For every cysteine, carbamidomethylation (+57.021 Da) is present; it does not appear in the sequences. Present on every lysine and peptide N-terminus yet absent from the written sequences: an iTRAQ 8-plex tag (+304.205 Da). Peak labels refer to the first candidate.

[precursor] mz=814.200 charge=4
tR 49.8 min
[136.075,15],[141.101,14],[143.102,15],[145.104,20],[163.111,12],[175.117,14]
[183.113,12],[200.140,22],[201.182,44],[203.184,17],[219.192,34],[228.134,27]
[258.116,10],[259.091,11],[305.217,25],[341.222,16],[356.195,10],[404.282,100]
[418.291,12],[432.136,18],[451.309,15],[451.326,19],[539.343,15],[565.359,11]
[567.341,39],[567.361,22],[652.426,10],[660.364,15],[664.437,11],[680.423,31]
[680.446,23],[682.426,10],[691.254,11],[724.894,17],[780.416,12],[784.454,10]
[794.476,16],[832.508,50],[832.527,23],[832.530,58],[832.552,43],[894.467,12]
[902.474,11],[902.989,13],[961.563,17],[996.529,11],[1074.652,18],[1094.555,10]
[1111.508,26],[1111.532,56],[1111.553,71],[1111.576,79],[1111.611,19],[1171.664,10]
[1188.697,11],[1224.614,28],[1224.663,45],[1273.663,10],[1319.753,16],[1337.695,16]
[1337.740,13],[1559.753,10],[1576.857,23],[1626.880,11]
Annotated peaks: 136.075 (immonium Y), 175.117 (y1), 200.140 (int. LN-CO), 228.134 (int. LN), 404.282 (b1), 432.136 (int. NSDD), 539.343 (a2), 567.341 (b2), 652.426 (a3), 660.364 (y9++), 664.437 (y3), 680.423 (b3), 724.894 (y10++), 780.416 (y11-NH3++), 794.476 (b4), 832.530 (y5), 902.474 (y13++), 961.563 (y6), 996.529 (b6), 1074.652 (y7), 1111.553 (b7), 1171.664 (y8-NH3), 1188.697 (y8), 1224.663 (b8), 1319.753 (y9), 1337.740 (b9), 1576.857 (y11)
Proposed peptide: VYLNSDDLLLNLQEMNLEPAGKR 99%
Formula: C129[13C]14H237N37[15N]2O44S; Intensity explained: 46%; Cleavages seen: 18 of 22; Neutral mass: 3252.771 Da

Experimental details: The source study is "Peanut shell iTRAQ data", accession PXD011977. The material is from Arachis hypogaea. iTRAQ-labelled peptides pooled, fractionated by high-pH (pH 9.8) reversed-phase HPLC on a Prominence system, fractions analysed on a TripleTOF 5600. Sample details: run type: fraction series; material: shell; extract: high-pH reversed-phase peptide fraction; itraq channels: mixed treatment conditions. Protein cleavage by trypsin. MS instrument: TripleTOF 5600.